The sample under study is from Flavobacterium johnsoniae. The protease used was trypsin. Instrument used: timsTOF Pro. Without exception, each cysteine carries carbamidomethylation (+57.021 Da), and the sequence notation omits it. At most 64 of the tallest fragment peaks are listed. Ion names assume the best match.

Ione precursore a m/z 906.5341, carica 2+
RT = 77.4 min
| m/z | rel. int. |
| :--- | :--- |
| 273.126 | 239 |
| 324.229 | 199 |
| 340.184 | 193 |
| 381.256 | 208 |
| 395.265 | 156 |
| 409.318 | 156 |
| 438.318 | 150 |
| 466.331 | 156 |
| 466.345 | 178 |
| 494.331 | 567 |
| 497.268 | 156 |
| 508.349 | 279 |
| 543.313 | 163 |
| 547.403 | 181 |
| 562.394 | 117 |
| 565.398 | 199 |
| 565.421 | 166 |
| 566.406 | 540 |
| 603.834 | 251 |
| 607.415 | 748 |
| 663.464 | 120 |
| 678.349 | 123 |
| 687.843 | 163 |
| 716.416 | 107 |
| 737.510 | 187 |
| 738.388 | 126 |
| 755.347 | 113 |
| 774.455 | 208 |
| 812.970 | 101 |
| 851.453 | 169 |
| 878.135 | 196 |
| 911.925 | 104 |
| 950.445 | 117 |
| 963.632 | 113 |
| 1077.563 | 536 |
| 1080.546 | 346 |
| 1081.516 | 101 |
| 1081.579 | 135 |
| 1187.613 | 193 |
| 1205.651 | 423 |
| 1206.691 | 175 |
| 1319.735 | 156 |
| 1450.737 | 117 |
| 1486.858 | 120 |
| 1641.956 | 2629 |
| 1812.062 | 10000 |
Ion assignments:
- 738.388: y(6)
- 851.453: y(7) +L
- 1077.563: y(9) +PE
- 1205.651: y(10) +K
- 716.416: y(12) 2+ +LL
- 1641.956: y(14) +PL
- 381.256: b(4)
- 494.331: b(5) +L
- 607.415: b(6) +L
- 812.970: y(14)-NH3 2+
- 1812.062: precursor
- 324.229: int(PLL)
- 340.184: int(PEL)
Matches:
- AVPLLLKPELFSSLER: 0.90
Modifications: none | Calculated monoisotopic mass: 1811.0557 Da | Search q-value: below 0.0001 | Source protein: RagB/SusD domain protein (Fjoh_3944, A5FCW3) | Observed mass: 1811.054 Da | Order not shown by the fragments: A1-V2, P3-L4, P8-E9, F11-R16